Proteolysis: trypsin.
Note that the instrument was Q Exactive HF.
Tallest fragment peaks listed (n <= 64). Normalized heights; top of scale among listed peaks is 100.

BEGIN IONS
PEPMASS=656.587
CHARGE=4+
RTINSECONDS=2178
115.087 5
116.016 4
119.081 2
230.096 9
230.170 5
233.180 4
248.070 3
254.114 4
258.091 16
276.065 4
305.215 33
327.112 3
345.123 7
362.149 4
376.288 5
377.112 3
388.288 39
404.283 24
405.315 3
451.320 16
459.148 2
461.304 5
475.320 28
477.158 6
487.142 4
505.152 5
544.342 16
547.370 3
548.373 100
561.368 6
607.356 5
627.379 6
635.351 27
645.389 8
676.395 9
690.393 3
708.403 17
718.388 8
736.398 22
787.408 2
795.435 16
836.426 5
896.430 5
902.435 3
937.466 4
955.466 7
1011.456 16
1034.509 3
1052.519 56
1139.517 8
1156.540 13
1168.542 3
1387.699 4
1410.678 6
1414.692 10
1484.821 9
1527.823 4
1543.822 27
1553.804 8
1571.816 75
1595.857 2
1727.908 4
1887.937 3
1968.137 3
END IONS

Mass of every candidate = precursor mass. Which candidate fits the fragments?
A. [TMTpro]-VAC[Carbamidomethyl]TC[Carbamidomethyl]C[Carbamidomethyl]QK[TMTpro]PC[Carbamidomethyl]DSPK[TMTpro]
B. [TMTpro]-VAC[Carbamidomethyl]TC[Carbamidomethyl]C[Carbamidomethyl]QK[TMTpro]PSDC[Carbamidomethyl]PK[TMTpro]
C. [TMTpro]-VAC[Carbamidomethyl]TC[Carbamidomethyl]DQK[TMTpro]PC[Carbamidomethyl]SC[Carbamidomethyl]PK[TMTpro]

Chosen: C ([TMTpro]-VAC[Carbamidomethyl]TC[Carbamidomethyl]DQK[TMTpro]PC[Carbamidomethyl]SC[Carbamidomethyl]PK[TMTpro]). Matched fragment ions of the b and y series: 10 for A, 10 for B and 17 for C.

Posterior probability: 99%
Peak identities:
230.096 int PC[Carbamidomethyl]-CO
248.070 int C[Carbamidomethyl]S
258.091 int PC[Carbamidomethyl]
276.065 int C[Carbamidomethyl]D
305.215 whole tag
327.112 int PC[Carbamidomethyl]S-H2O
345.123 int PC[Carbamidomethyl]S
376.288 a_1
377.112 int TC[Carbamidomethyl]D
404.283 b_1
451.320 y_1
475.320 b_2
505.152 int PC[Carbamidomethyl]SC[Carbamidomethyl]
548.373 y_2
561.368 int QK[TMTpro]
607.356 a_3
635.351 b_3
676.395 int DQK[TMTpro]
690.393 y_3-H2O
708.403 y_3
718.388 b_4-H2O
736.398 b_4
795.435 y_4
836.426 int C[Carbamidomethyl]DQK[TMTpro]
896.430 b_5
955.466 y_5
1011.456 b_6
1034.509 y_6-H2O
1052.519 y_6
1139.517 b_7
1484.821 y_7
1543.822 a_8
1553.804 b_8-H2O
1571.816 b_8
1595.857 y_8-NH3
1727.908 y_9
1887.937 y_10